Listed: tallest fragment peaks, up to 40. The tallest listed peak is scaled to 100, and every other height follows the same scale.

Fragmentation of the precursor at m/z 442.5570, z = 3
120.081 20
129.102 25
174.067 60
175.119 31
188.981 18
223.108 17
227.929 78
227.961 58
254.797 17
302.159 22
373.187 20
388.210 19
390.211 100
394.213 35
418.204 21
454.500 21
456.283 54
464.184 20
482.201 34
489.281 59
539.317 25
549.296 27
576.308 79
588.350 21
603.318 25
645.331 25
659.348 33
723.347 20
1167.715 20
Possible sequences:
* KVDLM[+15.9949]M[+15.9949]SVNTR - secure
Mods: oxidation on M5 and oxidation on M6
Calculated monoisotopic mass: 1324.6479 Da
Share of listed intensity explained: 47%
Protein: Hydroxysteroid dehydrogenase-like protein 2 (Hsdl2, G5BWR7)
Position in protein: 117-127
Taxon: Heterocephalus glaber
Annotation: y1 at 175.119; b5 2+ at 302.159; y3-NH3 at 373.187; y3 at 390.211; b4 at 456.283; y4 at 489.281; b5-CH4SO at 539.317; y5 at 576.308; b5 at 603.318; y6-CH4SO at 659.348; y6 at 723.347

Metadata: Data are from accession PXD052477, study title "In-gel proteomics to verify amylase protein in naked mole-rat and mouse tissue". Species in the dataset: Mus musculus and Heterocephalus glaber. Sample details: extract: in-gel tryptic digest. The protein sample was treated with trypsin for digestion. MS instrument: Orbitrap Exploris 480 | fragmentation: HCD.